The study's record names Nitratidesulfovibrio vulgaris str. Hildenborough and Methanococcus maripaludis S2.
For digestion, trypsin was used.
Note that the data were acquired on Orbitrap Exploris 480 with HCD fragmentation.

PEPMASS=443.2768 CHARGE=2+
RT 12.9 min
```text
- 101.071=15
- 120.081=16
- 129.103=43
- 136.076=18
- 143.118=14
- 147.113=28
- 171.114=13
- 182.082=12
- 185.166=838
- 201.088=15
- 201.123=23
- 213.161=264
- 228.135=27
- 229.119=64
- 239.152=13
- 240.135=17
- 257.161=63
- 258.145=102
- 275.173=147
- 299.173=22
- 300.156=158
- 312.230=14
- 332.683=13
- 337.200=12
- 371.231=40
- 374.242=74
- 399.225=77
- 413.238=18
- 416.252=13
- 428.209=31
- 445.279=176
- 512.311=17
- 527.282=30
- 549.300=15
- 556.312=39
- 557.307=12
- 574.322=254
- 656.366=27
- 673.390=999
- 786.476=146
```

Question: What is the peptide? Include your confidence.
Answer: VIVEAVQK
Est. probability: 99%
Next best: none in contention

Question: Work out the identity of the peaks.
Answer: 673.390 (y6); 185.166 (a2); 213.161 (b2); 574.322 (y5); 445.279 (y4); 300.156 (internal VEA); 275.173 (y2); 786.476 (y7); 258.145 (y2-NH3); 399.225 (internal VEAV); 374.242 (y3); 229.119 (internal VE); 257.161 (y2-H2O); 129.103 (y1-H2O); 556.312 (y5-H2O); 147.113 (y1); 228.135 (internal VQ); 656.366 (y6-NH3); 201.123 (internal VE-CO); 299.173 (internal AVQ); 413.238 (internal IVEA); 512.311 (b5); 201.088 (internal EA); 101.071 (immonium Q); 143.118 (internal AV-CO); 312.230 (b3); 171.114 (internal AV); 337.200 (y6++)

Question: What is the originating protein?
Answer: Amino acid ABC transporter, periplasmic-binding protein (DVU_0712, Q72E67, Nitratidesulfovibrio vulgaris), residues 314 to 321.